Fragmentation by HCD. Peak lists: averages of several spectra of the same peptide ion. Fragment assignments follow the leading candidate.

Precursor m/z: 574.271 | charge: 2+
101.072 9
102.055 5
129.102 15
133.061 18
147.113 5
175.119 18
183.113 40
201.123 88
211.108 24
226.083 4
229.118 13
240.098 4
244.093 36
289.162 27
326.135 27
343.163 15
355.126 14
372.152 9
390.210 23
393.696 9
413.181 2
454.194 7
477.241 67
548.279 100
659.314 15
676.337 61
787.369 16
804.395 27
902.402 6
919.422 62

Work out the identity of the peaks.
175.12 y1 +R, 289.16 y3 +GG, 390.21 y4 +T, 477.24 y5 +S, 548.28 y6 +A, 676.34 y7 +Q, 804.40 y8 +Q, 919.42 y9 +D, 229.12 b2 +EV, 659.31 y7-NH3, 787.37 y8-NH3, 393.70 y8-H2O(2+), 902.40 y9-NH3, 211.11 b2-H2O, 326.14 b3-H2O, 454.19 b4-H2O, 102.06 a1, 201.12 a2, 244.09 DQ internal, 343.16 VDQ internal, 372.15 DQQ internal, 101.07 Q immonium

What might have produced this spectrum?
EVDQQASTGGR
Assignment confidence: almost certain

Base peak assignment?
For m/z 548.279, the assignment is y6: the last 6 residues (ASTGGR), charge 1+.

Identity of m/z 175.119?
The identity of the m/z 175.119 peak is y1: the last residue (R), charge 1+.

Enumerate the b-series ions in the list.
b2.